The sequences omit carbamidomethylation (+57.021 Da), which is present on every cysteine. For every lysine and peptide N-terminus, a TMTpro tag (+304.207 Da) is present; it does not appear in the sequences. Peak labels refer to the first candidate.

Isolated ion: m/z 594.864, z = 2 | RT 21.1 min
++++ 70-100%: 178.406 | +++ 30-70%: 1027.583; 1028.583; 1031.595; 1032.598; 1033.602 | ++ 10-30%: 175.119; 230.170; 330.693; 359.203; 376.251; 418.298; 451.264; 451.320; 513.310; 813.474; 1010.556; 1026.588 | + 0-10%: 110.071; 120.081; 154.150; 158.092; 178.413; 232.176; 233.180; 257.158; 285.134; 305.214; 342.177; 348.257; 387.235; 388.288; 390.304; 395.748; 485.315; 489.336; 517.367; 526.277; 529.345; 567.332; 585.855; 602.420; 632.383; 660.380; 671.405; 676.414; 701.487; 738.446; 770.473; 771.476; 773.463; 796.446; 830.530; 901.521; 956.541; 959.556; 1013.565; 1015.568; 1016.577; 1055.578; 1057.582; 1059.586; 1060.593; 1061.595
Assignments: 175.12 (y1+), 529.35 (y4+), 676.41 (y5+), 813.47 (y6+), 376.25 (b1+), 513.31 (b2+), 660.38 (b3+), 773.46 (b4+), 387.24 (b4++), 901.52 (b5+), 451.26 (b5++), 158.09 (y1-NH3+), 796.45 (y6-NH3+), 348.26 (a1+), 485.32 (a2+), 632.38 (a3+), 585.86 (prec-H2O++), 110.07 (imm(H)), 120.08 (imm(F)), 305.21 (whole tag)
Proposed peptide: AHFLQLR [very high]
Mods: only the fixed ones | Chemical formula: C49[13C]7H90N14[15N]2O12 | Theoretical neutral mass: 1187.7100 Da | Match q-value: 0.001 | Protein: Ribosomal oxygenase 2 (RIOX2, Q8IUF8) | Location: 119-125 | Species: Homo sapiens | Observed mass: 1187.713 Da | Order not fixed by the main ion series: none

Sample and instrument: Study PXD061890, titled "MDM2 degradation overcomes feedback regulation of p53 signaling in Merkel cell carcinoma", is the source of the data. Source organism: Homo sapiens. Cells lysed in 8 M urea/EPPS, reduced (TCEP), alkylated (iodoacetamide), methanol-chloroform precipitated, trypsin digested, TMT labelled and fractionated; analysed on Orbitrap Fusion Lumos. Protein digestion was performed with trypsin. Tandem mass spectra were obtained on Orbitrap Fusion Lumos by means of HCD fragmentation.